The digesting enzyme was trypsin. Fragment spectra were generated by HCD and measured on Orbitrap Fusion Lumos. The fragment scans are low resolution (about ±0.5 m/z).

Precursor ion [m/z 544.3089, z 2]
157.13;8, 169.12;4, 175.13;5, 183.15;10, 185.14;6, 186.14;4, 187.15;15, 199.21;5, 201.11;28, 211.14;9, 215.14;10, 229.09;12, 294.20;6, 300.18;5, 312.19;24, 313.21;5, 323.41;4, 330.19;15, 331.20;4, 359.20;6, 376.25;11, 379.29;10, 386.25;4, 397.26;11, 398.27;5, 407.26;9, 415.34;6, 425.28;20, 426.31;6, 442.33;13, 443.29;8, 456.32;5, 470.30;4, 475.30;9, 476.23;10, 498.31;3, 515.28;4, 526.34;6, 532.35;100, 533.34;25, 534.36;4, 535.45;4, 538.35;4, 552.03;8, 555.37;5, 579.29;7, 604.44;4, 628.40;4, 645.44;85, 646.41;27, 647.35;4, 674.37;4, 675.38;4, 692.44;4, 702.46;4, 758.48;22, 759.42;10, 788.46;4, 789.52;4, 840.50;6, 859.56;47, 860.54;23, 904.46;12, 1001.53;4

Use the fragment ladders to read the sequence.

The precursor at m/z 544.3089 with charge 2+ has a neutral mass of 1086.603 Da.

y ladder as read from the C-terminus, with water plus a proton (19.018) as the base:
y1 175.13: +156.11 = R
y3 376.25: +201.12 = a gap that could be N + S
y4 475.30: +99.05 = V
y5 532.35: +57.05 = G
y6 645.44: +113.09 = L/I
y7 758.48: +113.04 = L/I
y8 859.56: +101.08 = T
Gap between the last y ion and the whole peptide (MH+): 228.05 = a gap that could be D + L/I, or E + V, or M + P, or N + N

The b ladder begins at 1.007 (a proton) and is read from the N-terminus:
b2 229.09: +228.08 = a gap that could be D + L/I, or E + V, or M + P, or N + N
b3 330.19: +101.10 = T
b4 443.29: +113.10 = L/I

The steps fix (228.08 Da)TLLGV(201.12 Da)R, where a mass stands for residues that they leave open. Leu and Ile weigh the same, so both are written L.

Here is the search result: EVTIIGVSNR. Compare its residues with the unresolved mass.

- EV: calculated 228.111, observed 228.08
- SN: calculated 201.075, observed 201.12
Whole peptide: calculated 1086.603 Da, measured 1086.603.

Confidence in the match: near certain, 99%
Interpreted peaks: 157.13 is y1-H2O, 175.13 is y1, 201.11 is a2, 211.14 is b2-H2O, 229.09 is b2, 312.19 is b3-H2O, 323.41 is y6++, 330.19 is b3, 359.20 is y3-NH3, 376.25 is y3, 415.34 is a4, 425.28 is b4-H2O, 443.29 is b4, 475.30 is y4, 515.28 is y5-NH3, 532.35 is y5, 533.34 is y5 isotope, 538.35 is b5-H2O, 628.40 is y6-NH3, 645.44 is y6, 646.41 is y6 isotope, 758.48 is y7, 759.42 is y7 isotope, 859.56 is y8, 860.54 is y8 isotope